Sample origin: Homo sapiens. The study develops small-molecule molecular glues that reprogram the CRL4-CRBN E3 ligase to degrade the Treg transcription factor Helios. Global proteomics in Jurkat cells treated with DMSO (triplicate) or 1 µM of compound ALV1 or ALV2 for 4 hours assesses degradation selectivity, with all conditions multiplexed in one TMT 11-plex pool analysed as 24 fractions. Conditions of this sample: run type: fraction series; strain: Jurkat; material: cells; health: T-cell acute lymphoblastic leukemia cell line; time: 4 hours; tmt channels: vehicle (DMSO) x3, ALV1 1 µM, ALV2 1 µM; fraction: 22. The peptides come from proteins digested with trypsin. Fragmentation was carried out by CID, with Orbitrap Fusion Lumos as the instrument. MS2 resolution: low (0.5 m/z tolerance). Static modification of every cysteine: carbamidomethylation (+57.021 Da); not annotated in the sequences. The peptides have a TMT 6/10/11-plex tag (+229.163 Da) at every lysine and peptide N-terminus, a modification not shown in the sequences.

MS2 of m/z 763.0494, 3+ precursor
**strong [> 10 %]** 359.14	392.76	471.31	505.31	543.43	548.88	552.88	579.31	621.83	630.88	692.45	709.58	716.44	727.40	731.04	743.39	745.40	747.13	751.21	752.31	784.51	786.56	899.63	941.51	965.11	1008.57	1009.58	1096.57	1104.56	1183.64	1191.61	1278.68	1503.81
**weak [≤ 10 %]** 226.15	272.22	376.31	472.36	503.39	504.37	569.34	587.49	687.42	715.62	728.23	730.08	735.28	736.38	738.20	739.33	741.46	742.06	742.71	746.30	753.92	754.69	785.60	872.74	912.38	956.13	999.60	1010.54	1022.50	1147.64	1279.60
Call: NPQM(ox)PQYSSPQPGSALSPR 0.99
Modifications: oxidation on M4
Chemical formula: C95[13C]4H156N27[15N]O32S
Theoretical neutral mass: 2286.1266 Da
Mass error: -0.1 ppm
Matched intensity: 64%
Bonds covered: 12 of 18
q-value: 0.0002
Organism: Homo sapiens
Matched peaks: 272.22 = y2, 359.14 = y3, 392.76 = y8^2, 471.31 = b6^2, 505.31 = y10^2, 543.43 = y5, 548.88 = y11^2, 552.88 = b7^2, 569.34 = b3, 630.88 = b9-18^2, 687.42 = y7, 716.44 = b4, 738.20 = y14^2, 743.39 = b11-18^2, 784.51 = y8, 785.60 = y8 M+1, 786.56 = y15^2, 899.63 = b15-18^2, 941.51 = b6, 956.13 = b16-18^2, 965.11 = b16^2, 999.60 = b17-18^2, 1008.57 = b17^2, 1009.58 = y10, 1010.54 = y10 M+1, 1096.57 = y11, 1104.56 = b7, 1183.64 = y12, 1191.61 = b8, 1278.68 = b9, 1279.60 = b9 M+1, 1503.81 = b11